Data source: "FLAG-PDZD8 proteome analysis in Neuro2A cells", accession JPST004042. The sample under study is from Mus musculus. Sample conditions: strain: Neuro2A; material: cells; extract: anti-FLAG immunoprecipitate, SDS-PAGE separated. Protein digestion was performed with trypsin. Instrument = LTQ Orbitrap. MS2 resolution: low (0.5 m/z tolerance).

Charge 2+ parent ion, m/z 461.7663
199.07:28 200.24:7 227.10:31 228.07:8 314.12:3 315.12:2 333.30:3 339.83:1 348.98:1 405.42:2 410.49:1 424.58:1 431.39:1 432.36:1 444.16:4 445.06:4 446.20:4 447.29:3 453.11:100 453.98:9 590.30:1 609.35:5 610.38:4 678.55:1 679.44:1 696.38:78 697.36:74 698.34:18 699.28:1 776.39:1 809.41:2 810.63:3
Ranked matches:
#1 LLSYLE[+57.0215]K: high, 90%
PTMs: carbamidomethylation on E6
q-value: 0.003
Annotated peaks: 453.11 (parent-H2O^2+), 696.38 (y5), 227.10 (b2), 199.07 (a2), 609.35 (y4), 446.20 (y3), 314.12 (b3), 333.30 (y2), 809.41 (y6), 776.39 (b6)